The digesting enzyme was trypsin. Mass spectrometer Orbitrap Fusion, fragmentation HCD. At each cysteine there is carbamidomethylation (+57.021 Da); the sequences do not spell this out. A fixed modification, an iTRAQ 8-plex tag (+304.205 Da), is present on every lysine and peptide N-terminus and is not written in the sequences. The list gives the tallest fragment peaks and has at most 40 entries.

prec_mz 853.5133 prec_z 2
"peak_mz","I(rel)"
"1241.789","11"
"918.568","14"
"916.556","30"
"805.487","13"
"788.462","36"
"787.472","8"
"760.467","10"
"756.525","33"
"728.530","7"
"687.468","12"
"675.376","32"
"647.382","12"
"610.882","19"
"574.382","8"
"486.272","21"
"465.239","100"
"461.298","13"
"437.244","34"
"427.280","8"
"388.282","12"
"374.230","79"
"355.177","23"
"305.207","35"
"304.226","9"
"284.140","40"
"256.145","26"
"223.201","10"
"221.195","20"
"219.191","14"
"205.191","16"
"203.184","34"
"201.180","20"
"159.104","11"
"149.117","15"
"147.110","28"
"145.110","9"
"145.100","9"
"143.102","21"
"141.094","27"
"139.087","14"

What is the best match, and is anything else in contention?
CPLLKPWAL, probable

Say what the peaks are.
465.24 b1; 788.46 b4; 437.24 a1; 756.53 internal PLLK; 675.38 b3; 355.18 internal PWA; 486.27 y4; 610.88 b5++; 918.57 y5; 647.38 a3; 1241.79 y8; 760.47 a4; 787.47 internal KPWA